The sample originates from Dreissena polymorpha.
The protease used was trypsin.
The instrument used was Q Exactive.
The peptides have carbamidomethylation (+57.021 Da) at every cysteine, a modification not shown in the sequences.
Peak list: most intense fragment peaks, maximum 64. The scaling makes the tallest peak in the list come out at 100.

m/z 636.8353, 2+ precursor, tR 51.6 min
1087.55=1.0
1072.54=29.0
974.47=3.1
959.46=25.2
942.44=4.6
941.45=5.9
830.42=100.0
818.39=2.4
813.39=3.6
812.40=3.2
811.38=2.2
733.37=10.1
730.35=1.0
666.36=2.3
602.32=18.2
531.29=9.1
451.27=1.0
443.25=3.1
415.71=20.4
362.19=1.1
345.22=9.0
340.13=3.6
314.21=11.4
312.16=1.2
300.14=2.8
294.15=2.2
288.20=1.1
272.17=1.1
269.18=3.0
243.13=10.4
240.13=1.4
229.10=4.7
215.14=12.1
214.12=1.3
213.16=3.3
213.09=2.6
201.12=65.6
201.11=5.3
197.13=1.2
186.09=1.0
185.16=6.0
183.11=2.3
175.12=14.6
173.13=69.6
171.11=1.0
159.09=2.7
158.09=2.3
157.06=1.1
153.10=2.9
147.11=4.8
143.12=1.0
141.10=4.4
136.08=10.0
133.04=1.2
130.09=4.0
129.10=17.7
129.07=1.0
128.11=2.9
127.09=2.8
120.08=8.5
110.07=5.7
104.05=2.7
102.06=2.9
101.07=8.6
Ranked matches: {"TVIEPMAGEGLR": "99%"}
Modifications: none; Chemical formula: C54H93N15O18S; Precursor mass error: +1.3 ppm; Explained intensity: 82%; Cleavages seen: 9 of 11; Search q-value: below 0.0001; Species: Dreissena polymorpha; Order taken from the database: T1-V2, G8-E9
Fragment assignments:
101.07,internal-AG-CO
102.06,imm. E
104.05,imm. M
129.07,internal-AG
143.12,internal-GL-CO
158.09,y1-NH3
171.11,internal-GL
173.13,a2
175.12,y1
183.11,b2-H2O
185.16,internal-VI-CO
201.11,internal-PM-CO
201.12,b2
213.16,internal-VI
215.14,internal-IE-CO
229.10,internal-PM
243.13,internal-IE
288.20,y2
300.14,internal-PMA
314.21,b3
345.22,y3
415.71,y8^2
443.25,b4
531.29,y5
602.32,y6
733.37,y7
812.40,y8-H2O
813.39,y8-NH3
830.42,y8
941.45,y9-H2O
942.44,y9-NH3
959.46,y9
1072.54,y10